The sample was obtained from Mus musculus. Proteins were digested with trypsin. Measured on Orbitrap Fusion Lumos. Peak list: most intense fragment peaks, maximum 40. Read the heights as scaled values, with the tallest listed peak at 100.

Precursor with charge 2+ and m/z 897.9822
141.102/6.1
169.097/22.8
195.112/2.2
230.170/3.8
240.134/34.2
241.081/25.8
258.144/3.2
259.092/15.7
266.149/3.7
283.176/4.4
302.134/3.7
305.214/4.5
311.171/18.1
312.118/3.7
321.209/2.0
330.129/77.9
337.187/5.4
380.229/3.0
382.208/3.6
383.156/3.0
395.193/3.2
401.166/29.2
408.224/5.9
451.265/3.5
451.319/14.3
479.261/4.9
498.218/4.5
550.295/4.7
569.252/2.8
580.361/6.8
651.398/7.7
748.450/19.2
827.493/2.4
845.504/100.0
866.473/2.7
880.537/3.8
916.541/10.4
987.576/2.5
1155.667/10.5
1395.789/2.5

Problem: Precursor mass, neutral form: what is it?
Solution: M = (m/z − 1.00728) × 2 = 1793.950 Da.

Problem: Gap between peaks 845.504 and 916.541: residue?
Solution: The peaks are 71.037 apart, matching alanine (A) with residue mass 71.037.

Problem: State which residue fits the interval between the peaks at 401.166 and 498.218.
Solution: Peak-to-peak difference 97.052; matches proline (P), residue mass 97.053.

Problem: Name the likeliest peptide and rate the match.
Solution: [Acetyl]-SEAAPAAPAAAPPAEK[TMTpro], 0.99

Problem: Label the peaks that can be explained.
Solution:
AP-CO internal 141.10
AP internal 169.10
PP internal 195.11
AAP internal 240.13
b(2)-H2O+ 241.08
b(2)+ 259.09
APP internal 266.15
a(3)+ 302.13
tag ion 305.21
AAPA internal 311.17
b(3)-H2O+ 312.12
b(3)+ 330.13
PAAP internal 337.19
b(4)-H2O+ 383.16
PPAE internal 395.19
b(4)+ 401.17
PAAPA internal 408.22
y(1)+ 451.32
PAAPAA internal 479.26
b(5)+ 498.22
b(6)+ 569.25
y(2)+ 580.36
y(3)+ 651.40
y(4)+ 748.45
y(5)-H2O+ 827.49
y(5)+ 845.50
y(6)+ 916.54
y(7)+ 987.58
y(9)+ 1155.67